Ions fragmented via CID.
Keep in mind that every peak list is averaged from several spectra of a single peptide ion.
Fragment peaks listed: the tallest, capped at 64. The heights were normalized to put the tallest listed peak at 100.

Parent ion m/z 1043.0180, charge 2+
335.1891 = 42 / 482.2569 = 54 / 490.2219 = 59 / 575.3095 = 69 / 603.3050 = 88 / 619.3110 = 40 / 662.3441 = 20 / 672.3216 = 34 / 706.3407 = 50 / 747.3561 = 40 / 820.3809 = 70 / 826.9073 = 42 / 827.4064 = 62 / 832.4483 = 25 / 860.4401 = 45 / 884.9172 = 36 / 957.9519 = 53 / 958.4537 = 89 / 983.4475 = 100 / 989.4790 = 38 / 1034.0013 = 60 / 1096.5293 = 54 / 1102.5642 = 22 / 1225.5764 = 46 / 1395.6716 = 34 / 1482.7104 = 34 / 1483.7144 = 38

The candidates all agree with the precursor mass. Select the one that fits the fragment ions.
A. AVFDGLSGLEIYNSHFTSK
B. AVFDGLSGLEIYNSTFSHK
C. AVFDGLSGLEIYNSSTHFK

A, i.e. AVFDGLSGLEIYNSHFTSK. Count of matched b and y ions: 18 for A, 16 for B and 16 for C.

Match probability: 0.99
Explained peaks: y_3 (335.1891); y_4 (482.2569); y_5 (619.3110); y_6 (706.3407); y_7 (820.3809); y_8 (983.4475); y_9 (1096.5293); y_10 (1225.5764); y_12 (1395.6716); y_13 (1482.7104); y_15^2 (826.9073); y_17^2 (957.9519); b_5 (490.2219); b_6 (603.3050); b_8 (747.3561); b_9 (860.4401); b_10 (989.4790); b_11 (1102.5642); b_7-H2O (672.3216); a_6 (575.3095); a_9 (832.4483); p-H2O^2 (1034.0013); y_15^2 M+1 (827.4064); y_17^2 M+1 (958.4537); y_13 M+1 (1483.7144)